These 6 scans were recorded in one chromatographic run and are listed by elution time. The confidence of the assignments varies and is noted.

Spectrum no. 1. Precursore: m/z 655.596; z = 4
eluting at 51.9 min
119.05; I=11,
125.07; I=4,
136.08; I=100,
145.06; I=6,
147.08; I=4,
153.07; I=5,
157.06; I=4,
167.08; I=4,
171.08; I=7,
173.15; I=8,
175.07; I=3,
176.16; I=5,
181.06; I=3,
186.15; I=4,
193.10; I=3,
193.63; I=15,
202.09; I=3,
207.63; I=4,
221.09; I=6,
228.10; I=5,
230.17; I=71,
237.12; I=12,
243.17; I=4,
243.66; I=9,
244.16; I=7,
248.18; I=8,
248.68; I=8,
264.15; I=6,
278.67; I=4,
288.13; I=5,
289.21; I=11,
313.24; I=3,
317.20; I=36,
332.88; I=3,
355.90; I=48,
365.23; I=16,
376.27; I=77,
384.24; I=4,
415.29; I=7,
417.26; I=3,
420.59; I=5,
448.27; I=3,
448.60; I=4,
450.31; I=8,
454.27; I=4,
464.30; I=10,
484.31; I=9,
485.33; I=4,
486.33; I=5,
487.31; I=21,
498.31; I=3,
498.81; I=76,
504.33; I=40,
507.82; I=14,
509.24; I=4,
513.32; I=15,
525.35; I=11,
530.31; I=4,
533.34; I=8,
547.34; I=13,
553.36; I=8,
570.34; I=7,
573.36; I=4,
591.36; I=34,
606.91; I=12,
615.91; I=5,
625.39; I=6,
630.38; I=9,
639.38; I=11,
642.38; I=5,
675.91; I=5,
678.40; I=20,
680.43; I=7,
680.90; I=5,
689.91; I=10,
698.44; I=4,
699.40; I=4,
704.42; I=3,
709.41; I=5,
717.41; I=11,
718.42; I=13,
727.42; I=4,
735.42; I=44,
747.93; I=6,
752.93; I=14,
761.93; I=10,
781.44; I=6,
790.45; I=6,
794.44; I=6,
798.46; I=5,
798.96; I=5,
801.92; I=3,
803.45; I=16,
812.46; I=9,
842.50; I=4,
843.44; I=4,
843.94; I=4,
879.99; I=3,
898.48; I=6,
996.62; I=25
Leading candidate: [+229.1629]-SPVGK[+229.1629]S[+79.9663]PPSTGSTYGSSQK[+229.1629]
Confidence: high, 98%
Matched intensity: 62%
Backbone bonds with an ion: 10 of 18
Annotation:
376.27 y1+
504.33 y2+
591.36 y3+
678.40 y4+
735.42 y5+
898.48 y6+
317.20 b1+
513.32 b3+
570.34 b4+
464.30 b5++
486.33 y2-H2O+
487.31 y2-NH3+
244.16 y2-NH3++
573.36 y3-H2O+
717.41 y5-H2O+
996.62 b6-H3PO4+
498.81 b6-H3PO4++
547.34 b7-H3PO4++
639.38 b9-H3PO4++
689.91 b10-H3PO4++
718.42 b11-H3PO4++
761.93 b12-H3PO4++
801.92 b12-H2O++
812.46 b13-H3PO4++
289.21 a1+
485.33 a3+
145.06 internal GS
147.08 internal SS-CO
157.06 internal SS-H2O
175.07 internal SS
193.10 internal YG-CO
221.09 internal YG
415.29 internal GK[+229.1629]
136.08 Y immonium
230.17 tag ion

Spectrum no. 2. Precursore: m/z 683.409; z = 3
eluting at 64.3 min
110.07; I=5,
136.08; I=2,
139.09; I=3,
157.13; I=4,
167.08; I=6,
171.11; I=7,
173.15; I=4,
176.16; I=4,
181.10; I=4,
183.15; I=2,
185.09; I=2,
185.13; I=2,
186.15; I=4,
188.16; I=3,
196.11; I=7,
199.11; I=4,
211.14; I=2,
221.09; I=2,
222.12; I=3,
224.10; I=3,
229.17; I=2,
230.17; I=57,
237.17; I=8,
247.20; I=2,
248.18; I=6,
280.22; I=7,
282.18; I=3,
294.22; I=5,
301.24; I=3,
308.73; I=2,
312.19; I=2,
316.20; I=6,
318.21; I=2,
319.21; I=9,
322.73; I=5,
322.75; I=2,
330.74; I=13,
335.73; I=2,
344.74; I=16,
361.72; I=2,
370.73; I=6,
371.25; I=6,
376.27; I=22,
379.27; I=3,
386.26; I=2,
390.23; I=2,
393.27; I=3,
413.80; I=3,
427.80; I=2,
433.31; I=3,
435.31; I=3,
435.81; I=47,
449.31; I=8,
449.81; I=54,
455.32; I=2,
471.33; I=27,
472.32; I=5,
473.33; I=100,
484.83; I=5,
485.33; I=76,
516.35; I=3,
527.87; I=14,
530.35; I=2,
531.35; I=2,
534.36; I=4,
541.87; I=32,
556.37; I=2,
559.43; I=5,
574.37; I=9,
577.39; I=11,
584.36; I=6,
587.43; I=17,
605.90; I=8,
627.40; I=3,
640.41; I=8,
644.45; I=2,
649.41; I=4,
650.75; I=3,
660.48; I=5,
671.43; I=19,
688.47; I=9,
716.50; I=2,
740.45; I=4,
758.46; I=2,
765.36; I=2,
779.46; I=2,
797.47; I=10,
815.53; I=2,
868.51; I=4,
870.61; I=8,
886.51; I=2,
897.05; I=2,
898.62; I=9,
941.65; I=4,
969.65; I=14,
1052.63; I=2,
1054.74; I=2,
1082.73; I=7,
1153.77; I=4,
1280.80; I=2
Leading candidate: [+229.1629]-K[+229.1629]TPLALAGS[+79.9663]PTPK[+229.1629]
Confidence: high, 99%
Matched intensity: 67%
Backbone bonds with an ion: 12 of 12
Annotation:
376.27 y1+
473.33 y2+
237.17 y2++
574.37 y3+
671.43 y4+
587.43 b1+
294.22 b1++
688.47 b2+
344.74 b2++
393.27 b3++
898.62 b4+
449.81 b4++
969.65 b5+
485.33 b5++
1082.73 b6+
541.87 b6++
1153.77 b7+
577.39 b7++
605.90 b8++
455.32 y2-H2O+
556.37 y3-H2O+
740.45 y5-H3PO4+
370.73 y5-H3PO4++
797.47 y6-H3PO4+
868.51 y7-H3PO4+
1052.63 y9-H3PO4+
335.73 b2-H2O++
640.41 b9-H3PO4++
559.43 a1+
660.48 a2+
870.61 a4+
941.65 a5+
1054.74 a6+
650.75 precursor-H3PO4+++
157.13 internal LA-CO
171.11 internal TP-CO
181.10 internal TP-H2O
183.15 internal PL-CO
185.13 internal LA
199.11 internal TP
211.14 internal PL
282.18 internal PLA
312.19 internal TPL
230.17 tag ion

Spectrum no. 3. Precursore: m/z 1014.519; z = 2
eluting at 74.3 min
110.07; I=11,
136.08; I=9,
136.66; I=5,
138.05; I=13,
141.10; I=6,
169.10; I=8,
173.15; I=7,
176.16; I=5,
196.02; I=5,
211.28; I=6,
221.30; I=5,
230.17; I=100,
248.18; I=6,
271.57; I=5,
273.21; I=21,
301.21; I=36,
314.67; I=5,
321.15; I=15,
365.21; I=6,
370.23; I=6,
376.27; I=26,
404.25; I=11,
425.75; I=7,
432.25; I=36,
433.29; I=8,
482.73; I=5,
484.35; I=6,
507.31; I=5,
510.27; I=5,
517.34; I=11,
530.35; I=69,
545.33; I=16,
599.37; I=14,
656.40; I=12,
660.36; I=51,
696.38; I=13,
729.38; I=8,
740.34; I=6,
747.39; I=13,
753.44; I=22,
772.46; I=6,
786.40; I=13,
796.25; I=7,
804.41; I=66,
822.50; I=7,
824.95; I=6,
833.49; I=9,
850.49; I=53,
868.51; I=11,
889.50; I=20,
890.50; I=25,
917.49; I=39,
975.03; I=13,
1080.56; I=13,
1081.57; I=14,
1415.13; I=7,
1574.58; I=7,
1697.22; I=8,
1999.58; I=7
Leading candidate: [+229.1629]-AMLDSGIYPPGS[+79.9663]PGK[+229.1629]
Confidence: high, 99%
Matched intensity: 72%
Backbone bonds with an ion: 11 of 14
Annotation:
376.27 y1+
433.29 y2+
530.35 y3+
301.21 b1+
432.25 b2+
545.33 b3+
660.36 b4+
747.39 b5+
804.41 b6+
917.49 b7+
1080.56 b8+
599.37 y4-H3PO4+
656.40 y5-H3PO4+
753.44 y6-H3PO4+
850.49 y7-H3PO4+
425.75 y7-H3PO4++
729.38 b5-H2O+
786.40 b6-H2O+
273.21 a1+
404.25 a2+
517.34 a3+
889.50 a7+
136.08 Y immonium
230.17 tag ion
1081.57 b8+ 13C

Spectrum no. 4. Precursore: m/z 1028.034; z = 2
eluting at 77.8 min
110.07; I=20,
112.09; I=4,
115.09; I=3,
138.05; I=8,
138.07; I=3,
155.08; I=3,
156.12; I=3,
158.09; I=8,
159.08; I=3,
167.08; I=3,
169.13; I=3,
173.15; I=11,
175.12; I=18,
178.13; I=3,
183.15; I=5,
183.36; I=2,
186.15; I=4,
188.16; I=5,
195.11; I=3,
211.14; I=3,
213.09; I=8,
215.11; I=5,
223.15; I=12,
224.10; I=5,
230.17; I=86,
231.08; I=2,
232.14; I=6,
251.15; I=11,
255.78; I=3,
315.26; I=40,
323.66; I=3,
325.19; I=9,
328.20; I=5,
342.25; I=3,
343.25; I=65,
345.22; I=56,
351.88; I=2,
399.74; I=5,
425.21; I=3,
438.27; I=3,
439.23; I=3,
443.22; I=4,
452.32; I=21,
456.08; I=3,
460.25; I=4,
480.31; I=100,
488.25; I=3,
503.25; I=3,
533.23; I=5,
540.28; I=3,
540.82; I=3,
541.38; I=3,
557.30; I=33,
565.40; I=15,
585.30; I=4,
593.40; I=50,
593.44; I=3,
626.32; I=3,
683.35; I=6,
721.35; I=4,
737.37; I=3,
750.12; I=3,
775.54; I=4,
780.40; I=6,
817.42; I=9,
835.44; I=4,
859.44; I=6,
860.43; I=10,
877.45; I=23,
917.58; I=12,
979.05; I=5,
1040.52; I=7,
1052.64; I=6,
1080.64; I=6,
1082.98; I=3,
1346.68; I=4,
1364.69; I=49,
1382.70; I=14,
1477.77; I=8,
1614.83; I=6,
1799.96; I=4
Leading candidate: [+229.1629]-IHLPLNYPPGS[+79.9663]PDLGR
Confidence: high, 99%
Matched intensity: 82%
Backbone bonds with an ion: 10 of 15
Annotation:
175.12 y1+
232.14 y2+
345.22 y3+
460.25 y4+
557.30 y5+
343.25 b1+
480.31 b2+
593.40 b3+
917.58 b6+
1080.64 b7+
158.09 y1-NH3+
215.11 y2-NH3+
328.20 y3-NH3+
443.22 y4-NH3+
540.28 y5-NH3+
626.32 y6-H3PO4+
683.35 y7-H3PO4+
780.40 y8-H3PO4+
877.45 y9-H3PO4+
439.23 y9-H3PO4++
1040.52 y10-H3PO4+
1364.69 y13-H3PO4+
1477.77 y14-H3PO4+
1614.83 y15-H3PO4+
315.26 a1+
452.32 a2+
565.40 a3+
1052.64 a7+
979.05 precursor-H3PO4++
155.08 internal PG
183.15 internal LP-CO
195.11 internal PP
211.14 internal LP
213.09 internal PD
223.15 internal HL-CO
251.15 internal HL
325.19 internal PLN
438.27 internal LPLN
488.25 internal PLNY
585.30 internal PLNYP
110.07 H immonium
112.09 R-NH3 immonium
230.17 tag ion

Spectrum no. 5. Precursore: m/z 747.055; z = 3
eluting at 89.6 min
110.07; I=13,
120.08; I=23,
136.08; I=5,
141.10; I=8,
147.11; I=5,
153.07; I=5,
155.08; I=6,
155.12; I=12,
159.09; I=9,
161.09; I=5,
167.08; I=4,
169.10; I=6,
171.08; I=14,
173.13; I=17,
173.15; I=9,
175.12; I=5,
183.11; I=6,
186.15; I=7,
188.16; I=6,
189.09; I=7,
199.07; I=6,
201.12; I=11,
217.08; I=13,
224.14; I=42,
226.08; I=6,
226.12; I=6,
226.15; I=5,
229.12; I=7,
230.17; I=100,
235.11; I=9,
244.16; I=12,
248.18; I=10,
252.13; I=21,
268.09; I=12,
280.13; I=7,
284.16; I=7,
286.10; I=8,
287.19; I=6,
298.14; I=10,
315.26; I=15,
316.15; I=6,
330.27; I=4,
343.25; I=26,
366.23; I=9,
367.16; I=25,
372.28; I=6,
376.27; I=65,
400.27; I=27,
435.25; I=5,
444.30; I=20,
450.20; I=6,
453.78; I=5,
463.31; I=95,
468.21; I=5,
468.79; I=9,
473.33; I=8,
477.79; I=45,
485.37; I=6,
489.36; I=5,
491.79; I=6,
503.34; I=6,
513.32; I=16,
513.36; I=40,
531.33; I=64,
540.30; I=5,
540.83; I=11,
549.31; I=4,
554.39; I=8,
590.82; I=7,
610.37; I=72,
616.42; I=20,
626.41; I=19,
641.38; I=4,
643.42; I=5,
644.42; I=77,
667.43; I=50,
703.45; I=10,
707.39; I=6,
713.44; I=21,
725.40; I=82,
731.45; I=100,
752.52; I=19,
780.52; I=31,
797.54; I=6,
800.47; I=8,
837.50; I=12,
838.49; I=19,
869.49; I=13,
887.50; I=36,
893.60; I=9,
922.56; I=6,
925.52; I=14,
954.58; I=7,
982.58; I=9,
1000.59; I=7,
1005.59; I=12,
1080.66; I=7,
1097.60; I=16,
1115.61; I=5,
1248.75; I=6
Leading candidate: [+229.1629]-ITSLSSS[+79.9663]LDTSLDFSK[+229.1629]
Confidence: low, 60%
Alternative assignments: [+229.1629]-ITSLSS[+79.9663]SLDTSLDFSK[+229.1629], very low, 35%
Localization is not certain.
Annotation (first sequence):
376.27 y1+
463.31 y2+
610.37 y3+
725.40 y4+
838.49 y5+
925.52 y6+
343.25 b1+
444.30 b2+
531.33 b3+
644.42 b4+
731.45 b5+
707.39 y4-H2O+
513.32 b3-H2O+
626.41 b4-H2O+
713.44 b5-H2O+
800.47 b6-H2O+
887.50 b7-H3PO4+
1000.59 b8-H3PO4+
1115.61 b9-H3PO4+
315.26 a1+
503.34 a3+
616.42 a4+
703.45 a5+
161.09 internal TS-CO
171.08 internal TS-H2O
173.13 internal SL-CO
183.11 internal SL-H2O
189.09 internal TS
199.07 internal DT-H2O
201.12 internal SL
217.08 internal DT
229.12 internal LD
235.11 internal FS
298.14 internal SLD-H2O
316.15 internal SLD
120.08 F immonium
230.17 tag ion

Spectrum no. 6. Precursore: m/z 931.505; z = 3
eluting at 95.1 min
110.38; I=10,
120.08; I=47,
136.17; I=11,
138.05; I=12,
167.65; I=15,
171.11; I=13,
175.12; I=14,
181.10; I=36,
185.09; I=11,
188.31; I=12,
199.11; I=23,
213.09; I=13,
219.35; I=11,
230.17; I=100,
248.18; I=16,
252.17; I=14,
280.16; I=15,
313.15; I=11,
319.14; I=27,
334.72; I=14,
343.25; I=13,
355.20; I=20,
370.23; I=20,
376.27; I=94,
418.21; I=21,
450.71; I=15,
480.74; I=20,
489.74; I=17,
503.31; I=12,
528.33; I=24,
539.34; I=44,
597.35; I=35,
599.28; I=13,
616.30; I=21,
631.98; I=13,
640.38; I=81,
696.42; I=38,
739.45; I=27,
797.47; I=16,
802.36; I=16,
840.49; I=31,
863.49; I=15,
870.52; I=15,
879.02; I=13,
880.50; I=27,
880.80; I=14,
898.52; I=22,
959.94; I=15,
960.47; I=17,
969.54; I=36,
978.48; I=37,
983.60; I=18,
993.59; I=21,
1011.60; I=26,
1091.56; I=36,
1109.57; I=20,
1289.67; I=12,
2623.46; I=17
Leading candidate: [+229.1629]-LGQS[+79.9663]VTTIPTVGFNVETVTYK[+229.1629]
Confidence: fairly high, 95%
Matched intensity: 67%
Backbone bonds with an ion: 9 of 20
Annotation:
376.27 y1+
539.34 y2+
640.38 y3+
739.45 y4+
370.23 y4++
840.49 y5+
969.54 y6+
343.25 b1+
528.33 b3+
1109.57 b8+
597.35 b4-H3PO4+
696.42 b5-H3PO4+
797.47 b6-H3PO4+
898.52 b7-H3PO4+
978.48 b7-H2O+
1011.60 b8-H3PO4+
1091.56 b8-H2O+
1289.67 b10-H2O+
171.11 internal PT-CO
181.10 internal PT-H2O
199.11 internal PT
319.14 internal GFN
355.20 internal PTVG
418.21 internal VGFN
616.30 internal PTVGFN
120.08 F immonium
230.17 tag ion

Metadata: The sample was sourced from Homo sapiens. Protease used: trypsin. Spectrometer: Q Exactive.